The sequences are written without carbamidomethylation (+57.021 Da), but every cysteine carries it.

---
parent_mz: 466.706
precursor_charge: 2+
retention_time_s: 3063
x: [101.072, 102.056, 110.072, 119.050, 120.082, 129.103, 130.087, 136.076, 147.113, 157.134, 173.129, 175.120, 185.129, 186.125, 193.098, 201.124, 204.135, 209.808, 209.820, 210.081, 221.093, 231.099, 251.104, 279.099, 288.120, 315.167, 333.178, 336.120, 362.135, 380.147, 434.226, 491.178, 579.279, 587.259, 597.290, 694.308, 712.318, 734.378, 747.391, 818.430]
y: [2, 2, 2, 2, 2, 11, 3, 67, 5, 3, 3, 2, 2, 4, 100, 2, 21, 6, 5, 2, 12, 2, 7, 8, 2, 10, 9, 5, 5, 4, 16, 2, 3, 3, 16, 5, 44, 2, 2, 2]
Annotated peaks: 147.113 y1 +K, 204.135 y2 +G, 333.178 y3 +E, 434.226 y4 +T, 597.290 y5 +Y, 712.318 y6 +D, 221.093 b2 +GY, 336.120 b3 +D, 129.103 y1-H2O, 130.087 y1-NH3, 186.125 y2-H2O, 315.167 y3-H2O, 579.279 y5-H2O, 694.308 y6-H2O, 193.098 a2, 231.099 int(TE), 251.104 int(YD-CO), 279.099 int(YD), 288.120 int(TEG), 362.135 int(DYT-H2O), 380.147 int(DYT), 102.056 immonium E, 136.076 immonium Y
Proposed sequence: GYDYTEGK (prob. 0.99)
Mods: none | Formula: C41H57N9O16 | Bond coverage: 6 of 7 | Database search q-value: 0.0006 | Protein match: ATP synthase subunit gamma, mitochondrial (ATPsyngamma, O01666) | Position in protein: 176-183 | Cleavage: one end was not made by the enzyme | Stretches of unproven order: G1-Y2

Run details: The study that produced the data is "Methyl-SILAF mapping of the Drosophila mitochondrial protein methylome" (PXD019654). The sample originates from Drosophila melanogaster. Digestion of the proteins employed trypsin. Fragmentation mode: HCD.